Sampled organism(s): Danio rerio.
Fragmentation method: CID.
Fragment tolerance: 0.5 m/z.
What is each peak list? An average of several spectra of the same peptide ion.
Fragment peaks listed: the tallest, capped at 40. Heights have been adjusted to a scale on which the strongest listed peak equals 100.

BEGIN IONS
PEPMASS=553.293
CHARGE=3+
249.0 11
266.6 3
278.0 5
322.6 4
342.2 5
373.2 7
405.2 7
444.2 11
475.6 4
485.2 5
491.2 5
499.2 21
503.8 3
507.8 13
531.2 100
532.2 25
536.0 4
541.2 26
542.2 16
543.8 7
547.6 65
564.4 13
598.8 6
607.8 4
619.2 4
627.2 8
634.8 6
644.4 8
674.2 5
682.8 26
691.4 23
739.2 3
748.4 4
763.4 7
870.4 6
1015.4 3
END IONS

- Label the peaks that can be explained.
  m/z 531.2: y5
m/z 547.6: precursor-18^3
m/z 682.8: y13-17^2 or y13-18^2
m/z 532.2: y5 isotope
m/z 691.4: y13^2
m/z 507.8: b9^2
m/z 564.4: b10^2
m/z 249.0: a2
m/z 444.2: y4
m/z 627.2: y12^2
m/z 644.4: y6
m/z 405.2: b3
m/z 598.8: b11-18^2
m/z 607.8: b11^2
m/z 748.4: y14^2
m/z 322.6: y6^2

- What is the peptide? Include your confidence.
  YIQSLHGNTISATPR
P(correct): 0.99
Close rivals: nothing close

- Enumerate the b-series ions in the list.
  b3, b9, b10 and b11.